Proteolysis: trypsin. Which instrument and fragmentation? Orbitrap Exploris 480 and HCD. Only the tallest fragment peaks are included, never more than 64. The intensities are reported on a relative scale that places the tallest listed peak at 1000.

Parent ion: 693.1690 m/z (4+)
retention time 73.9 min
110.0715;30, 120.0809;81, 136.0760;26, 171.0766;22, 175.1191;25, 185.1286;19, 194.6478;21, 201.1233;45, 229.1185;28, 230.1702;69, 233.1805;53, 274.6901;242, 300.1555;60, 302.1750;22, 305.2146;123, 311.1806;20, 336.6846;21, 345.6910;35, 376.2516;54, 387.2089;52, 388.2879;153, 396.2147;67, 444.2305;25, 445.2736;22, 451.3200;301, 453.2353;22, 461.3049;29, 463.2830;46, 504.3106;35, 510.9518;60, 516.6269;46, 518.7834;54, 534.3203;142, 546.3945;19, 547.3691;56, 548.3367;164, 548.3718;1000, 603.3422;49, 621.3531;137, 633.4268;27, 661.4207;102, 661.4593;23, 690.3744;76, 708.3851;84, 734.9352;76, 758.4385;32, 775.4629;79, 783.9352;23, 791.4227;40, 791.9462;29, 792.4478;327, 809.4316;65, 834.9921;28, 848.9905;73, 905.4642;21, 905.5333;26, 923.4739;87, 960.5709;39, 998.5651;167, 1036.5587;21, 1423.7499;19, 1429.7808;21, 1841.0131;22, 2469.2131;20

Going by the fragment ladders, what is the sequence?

Converting the precursor at m/z 693.1690 (4+) to neutral mass gives 2768.647 Da.

Start at 19.018 (water plus a proton) and follow the y series from the C-terminus:
y1 451.3200: +432.3022 = K(+304.21)
y2 548.3718: +97.0518 = P
y3 661.4593: +113.0875 = L/I
Mass difference, last y ion to MH+: 2108.19 = a gap, not read here

With a proton (1.007) as the starting point, the b ladder from the N-terminus reads:
b1 376.2516: +375.2443 = A with the terminal +304.21
b2 463.2830: +87.0314 = S
b3 534.3203: +71.0373 = A
b4 621.3531: +87.0328 = S
b5 708.3851: +87.0320 = S
b6 809.4316: +101.0465 = T
b7 923.4739: +114.0423 = N
b8 1036.5587: +113.0848 = L/I

Given the precursor mass, the b ion at 1036.5587 and the y ion at 661.4593 break bonds that are 1072.64 apart: a gap, not read here

The steps fix (+304.21)-ASASSTNL[gap 1072.64]LPK(+304.21), where a mass stands for residues that they leave open. Mass does not tell L from I, so L stands for either.

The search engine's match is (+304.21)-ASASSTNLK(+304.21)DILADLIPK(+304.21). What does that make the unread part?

1072.64: K(+304.21)DILADL, 1072.645 by calculation
Whole peptide: calculated 2768.647 Da, measured 2768.647.

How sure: very high, 99%
Assignments: int. LA (185.1286); int. DI-CO (201.1233); int. DI (229.1185); y2++ (274.6901); int. LAD (300.1555); intact tag (305.2146); b1 (376.2516); b2-H2O (445.2736); y1 (451.3200); b2 (463.2830); b3 (534.3203); int. LK(+304.21) (546.3945); int. K(+304.21)D (548.3367); y2 (548.3718); b4-H2O (603.3422); b4 (621.3531); int. LK(+304.21)D (661.4207); y3 (661.4593); b5-H2O (690.3744); b5 (708.3851); b9++ (734.9352); int. NLK(+304.21)D (775.4629); b10-NH3++ (783.9352); b6-H2O (791.4227); b10++ (792.4478); b6 (809.4316); b11++ (848.9905); b7-H2O (905.4642); b12++ (905.5333); b7 (923.4739); b14++ (998.5651); b8 (1036.5587)